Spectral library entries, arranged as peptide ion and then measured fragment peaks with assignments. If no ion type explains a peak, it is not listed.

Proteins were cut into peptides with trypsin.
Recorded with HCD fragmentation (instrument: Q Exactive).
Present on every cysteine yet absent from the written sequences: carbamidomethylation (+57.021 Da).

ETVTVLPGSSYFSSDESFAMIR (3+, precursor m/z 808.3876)
[120.08, 999] (imm F)
[136.08, 916] (imm Y)
[155.08, 111] (internal-PG)
[173.13, 168] (internal-TV-CO)
[175.12, 328] (y1)
[201.12, 237] (internal-TV)
[213.09, 211] (b2-H2O)
[231.10, 111] (b2)
[242.11, 132] (internal-PGS)
[288.20, 127] (y2)
[311.14, 133] (internal-YF)
[312.16, 171] (b3-H2O)
[413.20, 379] (b4-H2O)
[419.24, 144] (y3)
[431.21, 108] (b4)
[490.28, 240] (y4)
[512.27, 394] (b5-H2O)
[530.29, 142] (b5)
[625.36, 235] (b6-H2O)
[637.35, 264] (y5)
[643.37, 130] (b6)
[724.38, 439] (y6)
[802.38, 114] (p-H2O³⁺)
[853.42, 354] (y7)
[890.90, 414] (y16²⁺)
[968.45, 360] (y8)
[971.50, 119] (b10)
[1055.48, 472] (y9)
[1124.51, 106] (y10-H2O)
[1142.52, 837] (y10)
[1289.59, 442] (y11)
[1452.64, 109] (y12)
Chance of being right: 0.99

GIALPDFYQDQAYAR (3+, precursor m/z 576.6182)
[101.07, 371] (imm Q)
[120.08, 718] (imm F)
[136.08, 999] (imm Y)
[143.12, 619] (a2)
[171.11, 522] (b2)
[175.12, 257] (y1)
[242.15, 622] (b3)
[246.16, 115] (y2)
[360.15, 233] (internal-PDF)
[409.22, 116] (y3)
[417.20, 99] (y7-H2O²⁺)
[480.26, 264] (y4)
[591.29, 92] (y5-NH3)
[608.32, 255] (y5)
[687.31, 122] (y11²⁺)
[723.34, 340] (y6)
[834.37, 101] (y7-NH3)
[851.40, 290] (y7)
[1161.53, 151] (y9)
[1276.56, 123] (y10)
Chance of being right: 0.99

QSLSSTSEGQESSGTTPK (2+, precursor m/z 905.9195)
[101.07, 99] (a1)
[129.10, 999] (y1-H2O)
[147.11, 185] (y1)
[173.13, 71] (internal-SL-CO)
[188.10, 114] (a2)
[198.09, 109] (b2-H2O)
[201.12, 94] (internal-SL)
[216.10, 483] (b2)
[226.16, 69] (y2-H2O)
[244.17, 654] (y2)
[301.19, 67] (a3)
[311.17, 400] (b3-H2O)
[329.18, 387] (b3)
[345.21, 209] (y3)
[398.21, 85] (b4-H2O)
[399.19, 398] (b4-NH3)
[503.28, 94] (y5)
[586.28, 73] (b6-H2O)
[590.32, 120] (y6)
[677.35, 406] (y7)
[789.35, 74] (y8-NH3)
[806.39, 446] (y8)
[896.92, 787] (p-H2O²⁺)
[934.45, 73] (y9)
[991.47, 769] (y10)
[1120.51, 373] (y11)
[1189.54, 76] (y12-H2O)
[1207.55, 856] (y12)
[1308.60, 429] (y13)
[1395.63, 435] (y14)
[1482.65, 586] (y15)
Chance of being right: 0.99

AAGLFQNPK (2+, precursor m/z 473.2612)
[101.07, 105] (imm Q)
[115.09, 736] (a2)
[120.08, 635] (imm F)
[129.10, 216] (y1-H2O)
[130.09, 104] (y1-NH3)
[143.08, 560] (b2)
[147.11, 241] (y1)
[200.10, 474] (b3)
[244.17, 318] (y2)
[341.18, 110] (y3-NH3)
[358.21, 257] (y3)
[390.18, 87] (internal-FQN)
[469.24, 81] (y4-NH3)
[486.27, 201] (y4)
[633.34, 999] (y5)
[746.42, 148] (y6)
[803.44, 711] (y7)
Chance of being right: 0.99